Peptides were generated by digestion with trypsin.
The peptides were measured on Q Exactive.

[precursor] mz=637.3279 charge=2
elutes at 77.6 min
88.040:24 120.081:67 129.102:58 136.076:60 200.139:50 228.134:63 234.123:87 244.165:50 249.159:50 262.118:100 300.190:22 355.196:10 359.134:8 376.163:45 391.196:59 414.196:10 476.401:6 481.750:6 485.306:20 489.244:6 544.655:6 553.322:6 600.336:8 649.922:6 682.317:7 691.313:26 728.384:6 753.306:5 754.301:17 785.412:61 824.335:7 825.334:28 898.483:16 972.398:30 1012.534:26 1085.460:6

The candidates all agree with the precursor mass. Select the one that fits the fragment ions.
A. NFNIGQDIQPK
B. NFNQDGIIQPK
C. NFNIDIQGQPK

The answer is A.

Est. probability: 99%
Interpreted peaks: 88.040 is immonium D; 120.081 is immonium F; 129.102 is y1-H2O; 200.139 is internal NI-CO; 228.134 is internal NI; 234.123 is a2; 244.165 is y2; 262.118 is b2; 355.196 is y3-NH3; 359.134 is b3-NH3; 376.163 is b3; 414.196 is internal IGQD; 485.306 is y4; 489.244 is b4; 600.336 is y5; 728.384 is y6; 785.412 is y7; 898.483 is y8; 1012.534 is y9